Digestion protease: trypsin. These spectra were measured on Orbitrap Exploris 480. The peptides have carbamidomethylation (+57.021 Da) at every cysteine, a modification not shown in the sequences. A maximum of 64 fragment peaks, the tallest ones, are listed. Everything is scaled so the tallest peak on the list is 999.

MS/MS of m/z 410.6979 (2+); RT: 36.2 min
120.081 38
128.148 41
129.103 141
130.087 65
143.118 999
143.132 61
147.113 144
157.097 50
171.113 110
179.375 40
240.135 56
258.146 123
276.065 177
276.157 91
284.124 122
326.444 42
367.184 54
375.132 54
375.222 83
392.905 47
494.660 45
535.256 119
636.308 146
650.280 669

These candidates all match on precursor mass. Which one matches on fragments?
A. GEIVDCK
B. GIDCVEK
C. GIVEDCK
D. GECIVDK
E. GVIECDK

It's B: GIDCVEK. Matched b and y ions stand at 1 for A, 6 for B, 3 for C, 1 for D and 2 for E.

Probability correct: 99%
Interpreted peaks: a2 143.118; y5 650.280; int(DC) 276.065; y1 147.113; y1-H2O 129.103; a3 258.146; y4 535.256; b2 171.113; y2 276.157; y3 375.222; y1-NH3 130.087; int(DCV) 375.132